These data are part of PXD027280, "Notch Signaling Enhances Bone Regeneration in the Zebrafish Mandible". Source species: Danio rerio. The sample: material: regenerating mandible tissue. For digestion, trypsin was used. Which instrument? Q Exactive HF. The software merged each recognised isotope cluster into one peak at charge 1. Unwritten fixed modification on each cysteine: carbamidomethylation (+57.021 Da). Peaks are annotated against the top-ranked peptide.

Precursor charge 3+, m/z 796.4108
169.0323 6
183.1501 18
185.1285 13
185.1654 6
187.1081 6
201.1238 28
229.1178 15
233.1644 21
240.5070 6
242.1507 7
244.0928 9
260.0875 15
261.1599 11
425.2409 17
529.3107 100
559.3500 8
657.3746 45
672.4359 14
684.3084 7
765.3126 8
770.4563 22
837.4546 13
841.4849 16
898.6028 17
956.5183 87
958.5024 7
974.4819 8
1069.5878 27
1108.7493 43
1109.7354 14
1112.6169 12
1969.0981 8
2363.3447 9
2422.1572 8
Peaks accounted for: y5 (529.3107) | y6 (657.3746) | y7 (770.4563) | y8 (841.4849) | y9 (956.5183) | y10 (1069.5878) | b3 (260.0875) | int(AI) (185.1285) | int(SI) (201.1238) | int(LD) (229.1178) | int(IQ) (242.1507) | int(PVLD) (425.2409)
Candidates: {"DGSISSSM(ox)PVLDLIDAIQPGSIR": "high, 85%"}
Modified residues: oxidation on M8 | Formula: C101H171N27O37S | Theoretical neutral mass: 2386.2050 Da | Error: +2.3 ppm | Matched intensity: 60% | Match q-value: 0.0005 | Source protein: Plastin-2 (lcp1, Q6P698) | Protein positions: 540-562 | Observed mass: 2386.211 Da | Order not shown by the fragments: D1-S3, I4-L13, P19-R23